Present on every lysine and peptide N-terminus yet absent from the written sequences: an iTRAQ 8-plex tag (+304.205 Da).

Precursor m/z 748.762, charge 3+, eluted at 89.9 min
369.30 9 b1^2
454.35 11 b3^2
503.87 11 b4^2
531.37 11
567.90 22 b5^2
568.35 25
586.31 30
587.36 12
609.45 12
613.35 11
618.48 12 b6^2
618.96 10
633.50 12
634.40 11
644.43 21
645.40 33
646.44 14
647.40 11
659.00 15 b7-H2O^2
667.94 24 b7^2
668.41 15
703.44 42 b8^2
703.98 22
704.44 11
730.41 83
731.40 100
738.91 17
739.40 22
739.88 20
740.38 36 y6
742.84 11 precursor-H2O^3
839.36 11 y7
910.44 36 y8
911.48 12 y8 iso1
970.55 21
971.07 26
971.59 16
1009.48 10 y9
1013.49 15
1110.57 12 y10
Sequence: KLGVQTVAVYSEADR
Probability: 99%
Modifications: only the fixed ones
Molecular formula: C85[13C]14H166N26[15N]2O30
Calculated monoisotopic mass: 2243.2735 Da
Residues the ladder does not order: L2-G3, Y10-R15

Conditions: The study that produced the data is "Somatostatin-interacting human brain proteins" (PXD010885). The sample analysed here came from Homo sapiens. Sample details: material: brain frontal lobe extract; clinical group: non-dementia postmortem; extract: streptavidin affinity capture eluate with biotinylated somatostatin peptide baits; mixed baits: SST28, SST14, SST14Δ7–10 control. The protease here was trypsin. How were the spectra acquired? On Orbitrap Fusion ETD, using CID. Fragment masses are of low resolution, good to about 0.5 m/z.